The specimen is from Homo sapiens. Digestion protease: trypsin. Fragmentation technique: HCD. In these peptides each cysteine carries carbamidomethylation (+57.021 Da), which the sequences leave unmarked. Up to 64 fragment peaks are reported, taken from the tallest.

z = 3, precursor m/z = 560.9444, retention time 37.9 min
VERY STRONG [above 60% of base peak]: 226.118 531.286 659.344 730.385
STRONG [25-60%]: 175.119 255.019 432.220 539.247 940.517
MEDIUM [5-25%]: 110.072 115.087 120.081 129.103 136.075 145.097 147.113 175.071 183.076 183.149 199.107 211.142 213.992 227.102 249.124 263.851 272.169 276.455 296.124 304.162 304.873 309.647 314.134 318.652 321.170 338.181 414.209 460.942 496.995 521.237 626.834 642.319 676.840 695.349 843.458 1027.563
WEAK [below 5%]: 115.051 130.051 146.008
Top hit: DSPQ[+0.9840]PQSPLAQVQER, 85%; or DSPQPQ[+0.9840]SPLAQVQER, 10%
Molecular formula: C70H113N21O27
Calculated monoisotopic mass: 1679.8115 Da
Backbone bonds with an ion: 10 of 14
Source protein: Protein FAM170A (FAM170A, A1A519)
Position in protein: 78-92
Observed mass: 1679.811 Da
Order not fixed by the main ion series: D1-Q4, P5-Q6
Assignments under the best match: a2 175.071, y1 175.119, internal PL-CO 183.149, internal PQ[+0.9840]-CO 199.107, internal PL 211.142, internal PQ 226.118, internal PQ[+0.9840] 227.102, internal SPQ[+0.9840]-H2O 296.124, y2 304.162, internal SPQ[+0.9840] 314.134, y5-H2O²⁺ 321.170, y3-H2O 414.209, y3 432.220, y4 531.286, internal PQ[+0.9840]PQS 539.247, y11²⁺ 626.834, y5-NH3 642.319, y5 659.344, y6 730.385, y7 843.458, y8 940.517, y9 1027.563